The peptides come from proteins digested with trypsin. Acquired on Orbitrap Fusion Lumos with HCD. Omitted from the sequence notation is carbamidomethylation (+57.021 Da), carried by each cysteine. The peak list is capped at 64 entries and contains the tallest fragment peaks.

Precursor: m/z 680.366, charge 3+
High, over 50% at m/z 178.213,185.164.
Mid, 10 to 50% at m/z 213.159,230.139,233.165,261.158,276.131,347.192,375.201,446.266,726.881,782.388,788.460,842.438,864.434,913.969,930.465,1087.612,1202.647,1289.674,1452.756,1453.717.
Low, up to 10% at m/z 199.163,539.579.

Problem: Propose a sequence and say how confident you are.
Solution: IVVFQYSDGK(gg)LQTVAEK (high)

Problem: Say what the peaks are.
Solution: 185.164 -> a2, 213.159 -> b2, 1289.674 -> y11, 782.388 -> y13-17^2, 864.434 -> y14^2, 913.969 -> y15^2, 375.201 -> internal-VFQ, 1202.647 -> y10, 726.881 -> y12^2, 1452.756 -> y12, 1087.612 -> y9, 788.460 -> y7, 347.192 -> y3, 446.266 -> y4

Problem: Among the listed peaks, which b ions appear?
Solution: b2.

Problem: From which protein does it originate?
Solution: DNA damage-binding protein 1 (DDB1, Q16531), residues 848 to 864.